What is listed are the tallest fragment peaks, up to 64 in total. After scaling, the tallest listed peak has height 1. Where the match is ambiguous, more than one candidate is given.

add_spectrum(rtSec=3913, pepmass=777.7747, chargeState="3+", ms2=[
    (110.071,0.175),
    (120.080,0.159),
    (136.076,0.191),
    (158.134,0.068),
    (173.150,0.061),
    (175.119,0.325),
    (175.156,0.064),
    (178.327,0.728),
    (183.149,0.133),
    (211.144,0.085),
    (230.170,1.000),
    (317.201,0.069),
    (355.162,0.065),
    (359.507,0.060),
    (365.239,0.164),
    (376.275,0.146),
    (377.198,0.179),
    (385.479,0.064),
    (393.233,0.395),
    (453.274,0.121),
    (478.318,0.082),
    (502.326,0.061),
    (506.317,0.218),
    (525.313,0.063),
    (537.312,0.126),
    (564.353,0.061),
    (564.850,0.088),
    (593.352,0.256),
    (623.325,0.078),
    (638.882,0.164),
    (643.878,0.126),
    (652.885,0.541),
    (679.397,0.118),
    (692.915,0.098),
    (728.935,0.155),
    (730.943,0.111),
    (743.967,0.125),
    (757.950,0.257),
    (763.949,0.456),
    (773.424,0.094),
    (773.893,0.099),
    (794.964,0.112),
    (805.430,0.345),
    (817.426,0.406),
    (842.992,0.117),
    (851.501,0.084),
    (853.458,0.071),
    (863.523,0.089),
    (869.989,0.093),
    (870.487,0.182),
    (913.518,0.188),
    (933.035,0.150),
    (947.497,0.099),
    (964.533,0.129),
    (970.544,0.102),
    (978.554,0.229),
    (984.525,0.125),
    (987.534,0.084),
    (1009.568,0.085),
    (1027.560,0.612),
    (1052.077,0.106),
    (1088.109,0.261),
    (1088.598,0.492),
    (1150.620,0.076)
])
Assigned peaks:
Imm-Y: 136.076
y1: 175.119
int PI-CO: 183.149
int PI: 211.144
whole tag: 230.170
int PDAA: 355.162
a1: 365.239
y3: 377.198
b1: 393.233
a2: 478.318
b2: 506.317
b3: 593.352
b8-H2O++: 643.878
b8++: 652.885
y10++: 692.915
b10++: 757.950
y12++: 763.949
b5: 805.430
y7: 817.426
y14++: 869.989
y14++ isotope: 870.487
y15++: 913.518
b7: 947.497
y9: 1027.560
Best hit: (+229.16)-YISPDAAK(+229.16)PIPITEAMR [secure, 99%]
Modifications: a TMT 6/10/11-plex tag on the N-terminus and a TMT 6/10/11-plex tag on K8
Formula: C100[13C]8H177N23[15N]2O29S
Error: -2.2 ppm
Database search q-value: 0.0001
From protein: A-kinase anchor protein 10, mitochondrial (AKAP10, O43572)
Protein positions: 305-321
Observed mass: 2330.302 Da
Residues whose order the peaks leave open: P4-D5, P9-I10, P11-E14, A15-M16

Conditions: Derived from Homo sapiens. Experimental condition: material: cultured cells. Proteins were subjected to digestion with trypsin. These are HCD spectra acquired on Orbitrap Fusion Lumos.